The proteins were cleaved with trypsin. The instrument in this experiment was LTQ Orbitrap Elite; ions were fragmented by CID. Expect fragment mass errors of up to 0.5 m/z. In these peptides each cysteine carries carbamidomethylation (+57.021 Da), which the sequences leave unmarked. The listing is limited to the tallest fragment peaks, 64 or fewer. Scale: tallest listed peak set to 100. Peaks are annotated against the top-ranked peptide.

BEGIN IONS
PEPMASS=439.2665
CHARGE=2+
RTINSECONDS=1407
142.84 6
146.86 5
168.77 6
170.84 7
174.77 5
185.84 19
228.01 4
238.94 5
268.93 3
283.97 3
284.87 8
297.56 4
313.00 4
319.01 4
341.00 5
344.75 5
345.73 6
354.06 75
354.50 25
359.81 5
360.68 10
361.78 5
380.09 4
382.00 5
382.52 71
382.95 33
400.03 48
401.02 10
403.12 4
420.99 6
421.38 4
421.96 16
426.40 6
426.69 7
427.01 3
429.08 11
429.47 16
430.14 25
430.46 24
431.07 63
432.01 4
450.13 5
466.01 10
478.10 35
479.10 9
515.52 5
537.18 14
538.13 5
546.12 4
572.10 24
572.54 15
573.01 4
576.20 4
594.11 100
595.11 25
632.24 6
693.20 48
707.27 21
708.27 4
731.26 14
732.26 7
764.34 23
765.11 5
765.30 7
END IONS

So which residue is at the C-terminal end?
It is lysine (K).

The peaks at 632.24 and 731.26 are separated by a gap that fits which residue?
The separation is 99.02, consistent with valine (V) at residue mass 99.07.

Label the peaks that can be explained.
400.03 [y4], 537.18 [y5], 594.11 [y6], 297.56 [y6²⁺], 707.27 [y7], 354.06 [y7²⁺], 764.34 [y8], 382.52 [y8²⁺], 283.97 [b3], 341.00 [b4], 478.10 [b5], 632.24 [b7], 731.26 [b8], 228.01 [y2-H2O], 576.20 [y6-H2O], 450.13 [a5], 430.14 [prec-H2O²⁺], 431.07 [prec-NH3²⁺], 401.02 [y4 13C], 479.10 [b5 13C], 538.13 [y5 13C], 595.11 [y6 13C], 708.27 [y7 13C], 732.26 [b8 13C]

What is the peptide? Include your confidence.
LGIGHPGVK
Estimated probability: 99%
Alternatives: none

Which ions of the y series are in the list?
y4, y5, y6, y7 and y8.

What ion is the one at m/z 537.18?
The identity of the m/z 537.18 peak is y5: the last 5 residues (HPGVK), charge 1+.

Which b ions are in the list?
b3, b4, b5, b7 and b8.

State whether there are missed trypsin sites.
Missed sites: 0.